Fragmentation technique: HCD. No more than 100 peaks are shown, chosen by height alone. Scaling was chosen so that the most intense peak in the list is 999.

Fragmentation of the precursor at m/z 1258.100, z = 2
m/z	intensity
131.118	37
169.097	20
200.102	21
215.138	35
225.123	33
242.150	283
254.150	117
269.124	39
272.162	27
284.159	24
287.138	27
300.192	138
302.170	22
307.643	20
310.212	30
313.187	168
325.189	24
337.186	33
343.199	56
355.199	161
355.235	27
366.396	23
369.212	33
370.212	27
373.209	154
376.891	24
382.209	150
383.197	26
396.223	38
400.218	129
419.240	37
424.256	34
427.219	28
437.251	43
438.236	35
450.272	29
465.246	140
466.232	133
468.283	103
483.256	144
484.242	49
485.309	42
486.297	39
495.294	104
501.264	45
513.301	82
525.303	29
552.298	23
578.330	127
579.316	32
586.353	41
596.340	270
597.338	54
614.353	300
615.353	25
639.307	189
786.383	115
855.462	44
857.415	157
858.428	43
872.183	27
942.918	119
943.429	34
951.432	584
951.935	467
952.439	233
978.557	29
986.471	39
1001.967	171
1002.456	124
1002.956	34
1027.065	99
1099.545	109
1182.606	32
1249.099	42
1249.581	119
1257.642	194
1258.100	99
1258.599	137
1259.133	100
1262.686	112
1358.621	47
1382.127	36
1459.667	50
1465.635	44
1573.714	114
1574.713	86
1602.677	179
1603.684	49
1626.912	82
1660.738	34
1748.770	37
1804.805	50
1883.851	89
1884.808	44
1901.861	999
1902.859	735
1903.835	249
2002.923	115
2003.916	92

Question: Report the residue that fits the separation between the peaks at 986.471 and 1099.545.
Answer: The peaks are 113.074 apart, matching leucine or isoleucine (L/I) with residue mass 113.084.

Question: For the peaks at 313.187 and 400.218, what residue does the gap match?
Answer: Gap: 87.031 | Match: serine (S) | Residue mass: 87.032

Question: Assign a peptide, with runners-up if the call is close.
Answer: LQASLTPGSSNTGSDLEAFSDHPAI
Probability: 0.99
Also possible: none

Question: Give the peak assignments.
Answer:
1901.861 → y19+
1902.859 → y19+ 13C
951.432 → y19++
951.935 → y19++ 13C
614.353 → b6+
242.150 → b2+
596.340 → b6-H2O+
952.439 → y19++ 13C2
639.307 → y6+
1001.967 → y20++
313.187 → b3+
857.415 → y8+
373.209 → internal ASLT
382.209 → b4-H2O+
300.192 → y3+
1258.599 → precursor++ 13C
400.218 → b4+
1249.581 → precursor-NH3++
942.918 → y19-NH3++
254.150 → internal ASL-H2O
2002.923 → y20+
786.383 → y7+
1573.714 → y15+
1099.545 → y10+
495.294 → b5-H2O+
1258.100 → precursor++
2003.916 → y20+ 13C
1883.851 → y19-H2O+
1574.713 → y15+ 13C
513.301 → b5+
597.338 → b6-H2O+ 13C
1804.805 → y18+
1459.667 → y14+
1358.621 → y13+
855.462 → b9+
1884.808 → y19-NH3+
437.251 → y4+
1249.099 → precursor-H2O++
485.309 → a5+
586.353 → a6+
986.471 → y9+
269.124 → internal QAS-H2O
419.240 → y4-H2O+
215.138 → internal LT
943.429 → y19-NH3++ 13C
1660.738 → y16+
225.123 → b2-NH3+
369.212 → internal LTPG
272.162 → internal ASL
287.138 → internal QAS
383.197 → b4-NH3+
615.353 → b6+ 13C
284.159 → internal SLT-H2O
302.170 → internal SLT
200.102 → internal QA
169.097 → internal PA

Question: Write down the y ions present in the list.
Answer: y3, y4, y6, y7, y8, y9, y10, y13, y14, y15, y16, y18, y19 and y20.

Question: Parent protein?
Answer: CLOCK-interacting pacemaker (CIPC, Q9C0C6), residues 375 to 399.

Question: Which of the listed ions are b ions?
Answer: b2, b3, b4, b5, b6 and b9.

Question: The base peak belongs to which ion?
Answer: mz=1901.861; ion=y19+; description=the last 19 residues (PGSSNTGSDLEAFSDHPAI), charge 1+